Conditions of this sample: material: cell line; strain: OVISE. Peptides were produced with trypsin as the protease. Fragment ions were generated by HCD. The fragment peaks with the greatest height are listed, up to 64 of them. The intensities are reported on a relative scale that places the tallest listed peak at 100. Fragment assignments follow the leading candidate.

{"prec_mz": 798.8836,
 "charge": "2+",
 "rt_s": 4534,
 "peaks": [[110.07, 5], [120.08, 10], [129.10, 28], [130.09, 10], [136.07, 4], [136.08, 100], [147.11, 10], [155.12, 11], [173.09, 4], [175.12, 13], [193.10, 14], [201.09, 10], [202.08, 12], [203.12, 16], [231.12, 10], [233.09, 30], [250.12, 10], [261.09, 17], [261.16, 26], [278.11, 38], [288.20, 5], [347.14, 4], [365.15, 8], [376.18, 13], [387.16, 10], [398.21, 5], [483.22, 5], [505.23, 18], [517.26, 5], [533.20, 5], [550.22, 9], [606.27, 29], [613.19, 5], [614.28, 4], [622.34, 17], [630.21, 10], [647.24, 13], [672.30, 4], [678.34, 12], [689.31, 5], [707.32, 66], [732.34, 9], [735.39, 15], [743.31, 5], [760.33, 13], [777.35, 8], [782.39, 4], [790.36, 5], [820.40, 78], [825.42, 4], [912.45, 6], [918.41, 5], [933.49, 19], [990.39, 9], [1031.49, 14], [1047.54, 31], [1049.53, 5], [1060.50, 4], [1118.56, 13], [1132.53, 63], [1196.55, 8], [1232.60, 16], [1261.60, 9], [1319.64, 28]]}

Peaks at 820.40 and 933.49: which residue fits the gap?
With a residue mass of 113.08, leucine or isoleucine (L/I) matches the gap of 113.09.

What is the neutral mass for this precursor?
1595.753 Da, calculated as (m/z − 1.00728) × 2.

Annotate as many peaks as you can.
147.11 is y1, 261.16 is y2, 376.18 is y3, 505.23 is y4, 606.27 is y5, 707.32 is y6, 820.40 is y7, 933.49 is y8, 1047.54 is y9, 1118.56 is y10, 1232.60 is y11, 1319.64 is y12, 278.11 is b2, 365.15 is b3, 550.22 is b5, 777.35 is b7, 129.10 is y1-18, 130.09 is y1-17, 689.31 is y6-18, 261.09 is b2-17, 347.14 is b3-18, 533.20 is b5-17, 647.24 is b6-17, 760.33 is b7-17, 250.12 is a2, 790.36 is prec-17(2+), 202.08 is int(NS), 387.16 is int(NSNA), 136.08 is Imm-Y

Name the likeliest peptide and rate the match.
YNSNANIITTEDNK
Match confidence: very strong
Close rivals: none

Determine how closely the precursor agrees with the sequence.
The m/z should be 798.8786 in theory, so the error is +6.2 ppm.